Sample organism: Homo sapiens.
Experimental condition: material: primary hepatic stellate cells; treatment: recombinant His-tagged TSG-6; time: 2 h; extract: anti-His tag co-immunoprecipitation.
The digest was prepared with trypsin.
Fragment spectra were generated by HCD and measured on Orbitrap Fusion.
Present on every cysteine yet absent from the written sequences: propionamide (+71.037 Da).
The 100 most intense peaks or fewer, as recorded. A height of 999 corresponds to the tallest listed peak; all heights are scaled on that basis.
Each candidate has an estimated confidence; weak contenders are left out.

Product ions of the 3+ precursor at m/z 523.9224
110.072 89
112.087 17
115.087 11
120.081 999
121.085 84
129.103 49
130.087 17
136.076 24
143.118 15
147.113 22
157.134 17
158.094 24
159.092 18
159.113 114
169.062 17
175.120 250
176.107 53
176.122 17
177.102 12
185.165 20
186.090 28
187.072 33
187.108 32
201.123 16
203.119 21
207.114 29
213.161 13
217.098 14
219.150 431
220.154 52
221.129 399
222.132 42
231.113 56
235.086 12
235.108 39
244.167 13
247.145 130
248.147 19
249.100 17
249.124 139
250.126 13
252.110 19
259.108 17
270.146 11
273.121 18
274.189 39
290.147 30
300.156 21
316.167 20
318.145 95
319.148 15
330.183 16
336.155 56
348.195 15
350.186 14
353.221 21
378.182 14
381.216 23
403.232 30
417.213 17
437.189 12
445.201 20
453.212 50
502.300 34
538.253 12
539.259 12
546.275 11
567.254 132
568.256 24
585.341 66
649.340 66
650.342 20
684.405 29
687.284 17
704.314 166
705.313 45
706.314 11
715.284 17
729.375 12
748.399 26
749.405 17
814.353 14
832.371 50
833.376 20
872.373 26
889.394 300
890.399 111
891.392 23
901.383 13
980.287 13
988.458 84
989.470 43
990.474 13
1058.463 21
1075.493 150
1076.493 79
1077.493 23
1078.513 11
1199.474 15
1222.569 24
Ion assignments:
y1+: 175.120
y2+: 290.147
y3+: 453.212
y4+: 567.254
y5+: 704.314
y6+: 832.371
y7+: 889.394
y7++: 445.201
y8+: 988.458
y9+: 1075.493
y9++: 538.253
y10+: 1222.569
b2+: 247.145
b3+: 348.195
y1-NH3+: 158.094
y2-NH3+: 273.121
y5-NH3+: 687.284
y6-H2O+: 814.353
y7-NH3+: 872.373
y9-NH3+: 1058.463
b3-H2O+: 330.183
a2+: 219.150
internal SV-CO: 159.113
internal GQ: 186.090
internal SV: 187.108
internal FS-CO: 207.114
internal FS-H2O: 217.098
internal FT-CO: 221.129
internal FT-H2O: 231.113
internal FS: 235.108
internal FT: 249.124
internal HN: 252.110
internal TFS-H2O: 318.145
internal TFS: 336.155
internal GQHN: 437.189
immonium H: 110.072
immonium R-NH3: 112.087
immonium F: 120.081
immonium Y: 136.076
immonium F iso1: 121.085
y1+ iso1: 176.122
a2+ iso1: 220.154
internal FT-CO iso1: 222.132
b2+ iso1: 248.147
internal FT iso1: 250.126
internal TFS-H2O iso1: 319.148
y4+ iso1: 568.256
y5+ iso1: 705.313
y5+ iso2: 706.314
y6+ iso1: 833.376
y7+ iso1: 890.399
y8+ iso1: 989.470
y8+ iso2: 990.474
y9+ iso1: 1076.493
y9+ iso2: 1077.493
Putative peptide: VFTFSVGQHNYDR
Estimated confidence: 0.99
Alternatives: none found
Molecular formula: C71H100N20O21
Precursor error: +5.2 ppm
Share of listed intensity explained: 83%
Bond coverage: 11 of 12
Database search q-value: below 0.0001
Protein: Voltage-dependent calcium channel subunit alpha-2/delta-1 (CACNA2D1, P54289)
Location: 384-396
Taxon: Homo sapiens
Precursor neutral mass: 1568.745 Da